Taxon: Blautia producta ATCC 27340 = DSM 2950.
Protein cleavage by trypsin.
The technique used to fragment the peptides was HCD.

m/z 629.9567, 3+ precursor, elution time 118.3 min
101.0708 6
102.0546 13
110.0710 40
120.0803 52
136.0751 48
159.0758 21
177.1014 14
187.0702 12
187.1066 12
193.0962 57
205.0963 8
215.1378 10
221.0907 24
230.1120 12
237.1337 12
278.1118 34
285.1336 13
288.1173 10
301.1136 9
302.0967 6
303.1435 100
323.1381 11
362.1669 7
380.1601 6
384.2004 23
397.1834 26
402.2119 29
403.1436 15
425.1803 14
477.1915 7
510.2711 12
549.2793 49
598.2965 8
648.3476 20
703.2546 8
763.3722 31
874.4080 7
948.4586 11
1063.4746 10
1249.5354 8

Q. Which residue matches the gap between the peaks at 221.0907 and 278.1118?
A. Between the peaks lies a gap of 57.0211, matching glycine (G), for which the residue mass is 57.0215.

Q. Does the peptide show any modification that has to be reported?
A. Negative.

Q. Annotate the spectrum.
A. y2 +HF 303.1435 | y3 +V 402.2119 | y4 +F 549.2793 | y5 +V 648.3476 | y6 +D 763.3722 | y8 +GQ 948.4586 | y9 +D 1063.4746 | y11 +GE 1249.5354 | b2 +GY 221.0907 | b3 +G 278.1118 | b4 +F 425.1803 | y2-H2O 285.1336 | y3-H2O 384.2004 | y7-NH3 874.4080 | a2 193.0962 | a4 397.1834 | TG internal 159.0758 | GF-CO internal 177.1014 | GE internal 187.0702 | GF internal 205.0963 | IT internal 215.1378 | VH internal 237.1337 | TGE internal 288.1173 | DGQ internal 301.1136 | GED internal 302.0967 | DVF internal 362.1669 | TGED internal 403.1436 | imm. Q 101.0708 | imm. E 102.0546 | imm. H 110.0710 | imm. F 120.0803 | imm. Y 136.0751

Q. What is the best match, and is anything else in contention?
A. GYGFITGEDGQDVFVHF
Certainty: confident, 99%
Not ruled out: n/a

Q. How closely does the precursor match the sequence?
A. Referenced to the computed m/z of 629.9565, the error is +0.4 ppm.

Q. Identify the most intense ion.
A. Peak m/z 303.1435 -> y2: the last 2 residues (HF), charge 1+.